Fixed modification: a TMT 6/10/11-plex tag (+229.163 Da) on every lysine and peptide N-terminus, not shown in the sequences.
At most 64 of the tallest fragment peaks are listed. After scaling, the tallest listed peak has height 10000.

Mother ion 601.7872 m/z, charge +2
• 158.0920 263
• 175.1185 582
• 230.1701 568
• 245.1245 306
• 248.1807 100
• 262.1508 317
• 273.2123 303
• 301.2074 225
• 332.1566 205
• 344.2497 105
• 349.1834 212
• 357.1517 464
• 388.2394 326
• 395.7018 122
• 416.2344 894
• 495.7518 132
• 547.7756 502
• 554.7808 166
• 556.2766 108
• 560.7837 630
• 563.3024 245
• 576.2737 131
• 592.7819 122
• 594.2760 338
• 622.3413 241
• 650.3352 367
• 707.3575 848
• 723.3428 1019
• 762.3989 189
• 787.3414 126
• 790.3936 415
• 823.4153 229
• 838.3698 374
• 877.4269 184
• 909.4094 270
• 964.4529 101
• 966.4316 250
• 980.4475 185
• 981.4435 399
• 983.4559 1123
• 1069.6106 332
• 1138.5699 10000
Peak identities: y1 +R at 175.12, y2 +S at 262.15, y3 +S at 349.18, y7 at 787.34, b1 +A at 301.21, b2 +D at 416.23, b3 +F at 563.30, b4 +S at 650.34, b5 +G at 707.36, y1-NH3 at 158.09, y2-NH3 at 245.12, y3-NH3 at 332.16, y6-CH4SO at 576.27, y7-CH4SO at 723.34, y8-CH4SO at 838.37, b6-CH4SO at 790.39, b7-CH4SO at 877.43, b8-CH4SO at 964.45, a1 at 273.21, a2 at 388.24, a4 at 622.34, prec-H2O(2+) at 592.78, cleaved tag at 230.17
Likeliest peptide: ADFSGM[Oxidation]SSR
Assignment confidence: high
Lower-ranked matches: none found
PTMs: oxidation on M6
Precursor error: -0.1 ppm
Matched intensity: 35%
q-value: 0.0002
Order taken from the database: none

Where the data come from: The sample was taken from Canis lupus familiaris. The sample: strain: MDCK-II. enzyme=trypsin. For these measurements the instrument was Orbitrap Fusion Lumos.